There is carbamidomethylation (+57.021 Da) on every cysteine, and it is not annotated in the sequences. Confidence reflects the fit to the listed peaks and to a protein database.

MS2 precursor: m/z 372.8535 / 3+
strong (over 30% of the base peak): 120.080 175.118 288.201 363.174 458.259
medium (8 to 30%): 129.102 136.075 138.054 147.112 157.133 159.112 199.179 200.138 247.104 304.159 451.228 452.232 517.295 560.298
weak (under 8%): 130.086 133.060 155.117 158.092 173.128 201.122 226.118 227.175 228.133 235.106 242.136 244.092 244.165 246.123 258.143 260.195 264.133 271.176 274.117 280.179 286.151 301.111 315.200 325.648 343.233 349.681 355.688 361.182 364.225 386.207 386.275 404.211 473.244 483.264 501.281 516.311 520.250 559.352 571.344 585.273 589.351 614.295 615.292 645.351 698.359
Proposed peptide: AM[+15.9949]SLLSHADR
Est. probability: 0.90
Alternative assignments: none found
Mods: oxidation on M2
Mass error: -0.6 ppm
Explained intensity: 8%
Backbone bonds with an ion: 4 of 9
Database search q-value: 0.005
From protein: GYF domain-containing protein gyf-1 (gyf-1, Q09237)
Stretches of unproven order: A1-L4, S6-H7, A8-D9
Assigned peaks: 158.092 y1-17; 175.118 y1; 349.681 y6^2; 361.182 y3; 585.273 y5; 698.359 y6

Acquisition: Sample from Caenorhabditis elegans. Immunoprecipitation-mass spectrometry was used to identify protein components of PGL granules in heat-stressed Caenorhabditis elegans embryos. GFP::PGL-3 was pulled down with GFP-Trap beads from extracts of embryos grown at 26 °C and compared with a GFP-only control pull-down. Recorded for this sample: material: embryos; treatment: heat stress (26 °C); extract: GFP-Trap immunoprecipitation. Proteolytic enzyme: trypsin. Which instrument and fragmentation? Orbitrap Exploris 480 and HCD.